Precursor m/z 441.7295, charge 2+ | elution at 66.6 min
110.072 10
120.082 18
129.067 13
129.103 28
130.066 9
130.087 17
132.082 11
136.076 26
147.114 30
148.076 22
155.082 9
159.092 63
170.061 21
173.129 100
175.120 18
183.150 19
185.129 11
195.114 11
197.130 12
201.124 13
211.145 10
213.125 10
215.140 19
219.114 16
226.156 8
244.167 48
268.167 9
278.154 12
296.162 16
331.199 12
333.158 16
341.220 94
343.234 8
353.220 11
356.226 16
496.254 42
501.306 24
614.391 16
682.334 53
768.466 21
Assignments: {"y(1) +R": 175.12, "y(4) +GTY": 496.25, "y(5) +W": 682.33, "b(2) +SL": 201.12, "y(5)-NH3++": 333.16, "a(2)": 173.13, "immonium Y": 136.08, "immonium W": 159.09}
Candidate sequences:
* SLWGTYR: 0.75
Measured neutral mass: 881.444 Da

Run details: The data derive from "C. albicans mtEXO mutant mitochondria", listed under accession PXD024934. The biological source of the sample is Candida albicans. Sample conditions: material: isolated mitochondria; extract: FASP trypsin digest. The protease used was trypsin. MS instrument: LTQ Orbitrap Elite | fragmentation: HCD.